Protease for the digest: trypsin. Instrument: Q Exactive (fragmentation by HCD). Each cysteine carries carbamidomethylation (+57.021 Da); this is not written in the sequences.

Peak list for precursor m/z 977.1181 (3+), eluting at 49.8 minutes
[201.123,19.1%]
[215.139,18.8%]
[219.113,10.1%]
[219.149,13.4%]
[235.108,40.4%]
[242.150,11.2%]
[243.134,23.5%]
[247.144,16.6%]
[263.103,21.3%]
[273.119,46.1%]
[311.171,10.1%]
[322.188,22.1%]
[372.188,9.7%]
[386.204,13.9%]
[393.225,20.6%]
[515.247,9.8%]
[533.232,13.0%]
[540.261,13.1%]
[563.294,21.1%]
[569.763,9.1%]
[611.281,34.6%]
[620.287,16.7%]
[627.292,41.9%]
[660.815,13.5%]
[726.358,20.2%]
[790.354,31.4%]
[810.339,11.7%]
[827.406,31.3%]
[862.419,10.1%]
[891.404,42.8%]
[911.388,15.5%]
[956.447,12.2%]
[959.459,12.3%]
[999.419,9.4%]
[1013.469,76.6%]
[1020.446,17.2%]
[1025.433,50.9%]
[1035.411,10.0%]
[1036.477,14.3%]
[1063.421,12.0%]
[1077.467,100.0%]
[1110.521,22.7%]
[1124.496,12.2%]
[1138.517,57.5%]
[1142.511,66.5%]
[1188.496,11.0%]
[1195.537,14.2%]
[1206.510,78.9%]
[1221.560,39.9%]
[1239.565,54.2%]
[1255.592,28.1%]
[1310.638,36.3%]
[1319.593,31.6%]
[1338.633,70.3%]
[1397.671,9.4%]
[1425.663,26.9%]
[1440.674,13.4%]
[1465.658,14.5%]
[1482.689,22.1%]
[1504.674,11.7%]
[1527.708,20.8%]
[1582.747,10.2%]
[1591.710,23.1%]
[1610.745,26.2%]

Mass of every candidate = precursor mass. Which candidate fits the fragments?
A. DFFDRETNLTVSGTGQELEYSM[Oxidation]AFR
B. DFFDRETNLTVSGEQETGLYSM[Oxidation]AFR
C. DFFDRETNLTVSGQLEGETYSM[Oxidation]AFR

It's C: DFFDRETNLTVSGQLEGETYSM[Oxidation]AFR. For the b and y ions, the match counts are 19 for A, 19 for B and 26 for C.

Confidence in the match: firm
Labelled peaks:
| m/z | ion |
|---|---|
| 1077.467 | y9 |
| 1206.510 | y10 |
| 1013.469 | y9-CH4SO |
| 1338.633 | b11 |
| 1142.511 | y10-CH4SO |
| 1138.517 | b9 |
| 1239.565 | b10 |
| 1025.433 | b8 |
| 273.119 | internal SGQ |
| 891.404 | y7 |
| 627.292 | y5 |
| 235.108 | a2 |
| 1221.560 | b10-H2O |
| 1310.638 | a11 |
| 611.281 | b10-H2O++ |
| 1319.593 | y11 |
| 790.354 | y6 |
| 827.406 | y7-CH4SO |
| 1255.592 | y11-CH4SO |
| 1425.663 | b12 |
| 1610.745 | b14 |
| 243.134 | internal LE |
| 1591.710 | y14 |
| 1110.521 | a9 |
| 1482.689 | b13 |
| 322.188 | y2 |
| 263.103 | b2 |
| 563.294 | y5-CH4SO |
| 1527.708 | y14-CH4SO |
| 393.225 | y3 |
| 726.358 | y6-CH4SO |
| 201.123 | internal TV |
| 215.139 | internal LT |
| 1020.446 | y8 |
| 620.287 | b10++ |
| 911.388 | b7 |
| 1465.658 | b13-NH3 |
| 1195.537 | b21++ |
| 386.204 | internal SGQL |
| 660.815 | b11-H2O++ |
| 1440.674 | y13-CH4SO |
| 540.261 | y4 |
| 956.447 | y8-CH4SO |
| 1504.674 | y13 |
| 810.339 | b6 |
| 242.150 | internal QL |
| 1188.496 | y10-H2O |
| 1582.747 | a14 |
| 862.419 | b15++ |
| 219.113 | internal AF |
| 372.188 | internal VSGQ |
| 1397.671 | a12 |
| 569.763 | b9++ |